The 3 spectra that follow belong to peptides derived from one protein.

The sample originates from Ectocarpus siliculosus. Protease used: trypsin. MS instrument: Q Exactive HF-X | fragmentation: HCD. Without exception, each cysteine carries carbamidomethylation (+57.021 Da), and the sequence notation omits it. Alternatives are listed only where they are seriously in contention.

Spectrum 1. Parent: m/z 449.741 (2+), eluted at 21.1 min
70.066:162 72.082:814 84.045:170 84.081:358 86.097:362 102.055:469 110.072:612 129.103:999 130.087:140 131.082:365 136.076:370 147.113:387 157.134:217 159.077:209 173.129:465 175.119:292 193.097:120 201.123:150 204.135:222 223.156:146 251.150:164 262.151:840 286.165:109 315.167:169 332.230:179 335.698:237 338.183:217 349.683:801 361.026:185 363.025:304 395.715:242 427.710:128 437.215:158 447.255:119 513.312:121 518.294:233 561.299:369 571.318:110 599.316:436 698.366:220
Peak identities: 72.082 imm V | 86.097 imm L/I | 110.072 imm H | 173.129 a2 | 175.119 y1 | 201.123 b2 | 223.156 int. HL-CO | 251.150 int. HL | 262.151 y2 | 338.183 b3 | 349.683 y6(2+) | 437.215 int. HLAD | 561.299 y5
Top candidate: TVHLADSR - strong, 95%
Likely also present: ALREEVEADKGK (3+, m/z 448.91): 147.113 y1 | 204.135 y2 | 332.230 y3 | 447.255 y4 | 518.294 y5 | 599.316 b5

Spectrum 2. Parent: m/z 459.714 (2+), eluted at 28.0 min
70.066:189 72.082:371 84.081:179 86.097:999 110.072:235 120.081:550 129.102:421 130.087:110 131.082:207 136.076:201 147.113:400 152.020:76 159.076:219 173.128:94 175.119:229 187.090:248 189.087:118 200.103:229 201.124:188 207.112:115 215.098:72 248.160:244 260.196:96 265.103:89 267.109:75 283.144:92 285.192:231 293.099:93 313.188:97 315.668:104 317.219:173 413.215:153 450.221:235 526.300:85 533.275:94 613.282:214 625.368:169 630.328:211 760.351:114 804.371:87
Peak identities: 84.081 imm K-NH3 | 120.081 imm F | 129.102 y1-H2O | 130.087 y1-NH3 | 131.082 a2 | 136.076 imm Y | 147.113 y1 | 159.076 b2 | 248.160 y2 | 450.221 y4 | 613.282 y5 | 760.351 y6
Top candidate: ASFYSDTK - very strong, 99%

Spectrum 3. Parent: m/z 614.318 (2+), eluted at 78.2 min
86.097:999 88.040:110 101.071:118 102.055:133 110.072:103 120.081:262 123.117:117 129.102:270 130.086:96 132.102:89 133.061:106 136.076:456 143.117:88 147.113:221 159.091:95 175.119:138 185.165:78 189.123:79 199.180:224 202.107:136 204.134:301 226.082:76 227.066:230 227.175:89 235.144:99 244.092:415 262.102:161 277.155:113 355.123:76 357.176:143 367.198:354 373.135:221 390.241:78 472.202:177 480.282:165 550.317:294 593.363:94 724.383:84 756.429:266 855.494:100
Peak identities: 86.097 imm L/I | 88.040 imm D | 101.071 imm Q | 102.055 a1 | 129.102 y1-H2O | 130.086 y1-NH3 | 136.076 imm Y | 147.113 y1 | 199.180 int. LL-CO | 204.134 y2 | 227.066 b2-H2O | 227.175 int. LL | 244.092 int. DQ | 277.155 int. YL | 355.123 b3-H2O | 367.198 y3 | 373.135 b3 | 390.241 int. YLL | 472.202 b4 | 480.282 y4 | 593.363 y5 | 756.429 y6 | 855.494 y7
Top candidate: [Acetyl]-SDQVYLLYGK - very strong, 99%

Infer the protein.
RmlD-like substrate binding domain-containing protein (Esi_0004_0212, D8LMH5).

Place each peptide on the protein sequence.
SDQVYLLYGK (2-11), TVHLADSR (29-36), ASFYSDTK (131-138).

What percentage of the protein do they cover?
9% (26 of 302 residues).